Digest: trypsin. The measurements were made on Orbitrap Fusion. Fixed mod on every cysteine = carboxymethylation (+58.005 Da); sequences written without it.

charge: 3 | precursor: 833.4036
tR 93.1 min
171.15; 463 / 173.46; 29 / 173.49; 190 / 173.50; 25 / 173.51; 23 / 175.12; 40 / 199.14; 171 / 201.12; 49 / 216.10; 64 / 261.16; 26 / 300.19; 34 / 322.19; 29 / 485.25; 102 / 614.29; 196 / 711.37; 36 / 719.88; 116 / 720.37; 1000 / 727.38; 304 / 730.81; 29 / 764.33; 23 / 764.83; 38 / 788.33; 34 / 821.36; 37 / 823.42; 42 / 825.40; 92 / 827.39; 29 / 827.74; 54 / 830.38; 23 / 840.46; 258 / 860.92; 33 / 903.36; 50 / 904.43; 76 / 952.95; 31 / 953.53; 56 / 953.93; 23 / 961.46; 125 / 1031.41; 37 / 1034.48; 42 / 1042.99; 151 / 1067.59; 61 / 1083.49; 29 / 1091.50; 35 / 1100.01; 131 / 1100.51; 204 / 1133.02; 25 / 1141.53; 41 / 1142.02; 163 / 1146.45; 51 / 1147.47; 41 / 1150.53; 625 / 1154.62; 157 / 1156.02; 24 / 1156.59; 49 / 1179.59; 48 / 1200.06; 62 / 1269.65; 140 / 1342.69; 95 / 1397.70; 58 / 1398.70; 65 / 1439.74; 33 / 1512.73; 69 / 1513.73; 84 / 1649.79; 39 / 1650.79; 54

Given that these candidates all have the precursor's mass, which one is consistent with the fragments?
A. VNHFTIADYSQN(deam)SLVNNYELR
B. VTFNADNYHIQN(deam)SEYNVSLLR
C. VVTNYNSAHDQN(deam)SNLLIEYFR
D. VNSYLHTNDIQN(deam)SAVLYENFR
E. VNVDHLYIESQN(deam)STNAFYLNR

The answer is C, VVTNYNSAHDQN(deam)SNLLIEYFR. The b and y ions that match come to 2 for A, 3 for B, 22 for C, 4 for D and 2 for E.

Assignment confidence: 0.98
Fragment ions: 175.12 (y1) | 322.19 (y2) | 485.25 (y3) | 614.29 (y4) | 727.38 (y5) | 840.46 (y6) | 1067.59 (y8) | 1154.62 (y9) | 1269.65 (y10) | 1397.70 (y11) | 1512.73 (y12) | 1649.79 (y13) | 825.40 (y13++) | 860.92 (y14++) | 904.43 (y15++) | 961.46 (y16++) | 1042.99 (y17++) | 1100.01 (y18++) | 1150.53 (y19++) | 1200.06 (y20++) | 199.14 (b2) | 300.19 (b3) | 952.95 (y16-NH3++) | 1034.48 (y17-NH3++) | 1091.50 (y18-NH3++) | 1141.53 (y19-H2O++) | 1142.02 (y19-NH3++) | 1083.49 (b10-H2O) | 764.33 (b14-H2O++) | 821.36 (b15-NH3++) | 171.15 (a2) | 201.12 (int(VT)) | 216.10 (int(TN)) | 764.83 (b14-H2O++ iso1) | 1100.51 (y18++ iso1) | 1398.70 (y11 iso1) | 1513.73 (y12 iso1) | 1650.79 (y13 iso1)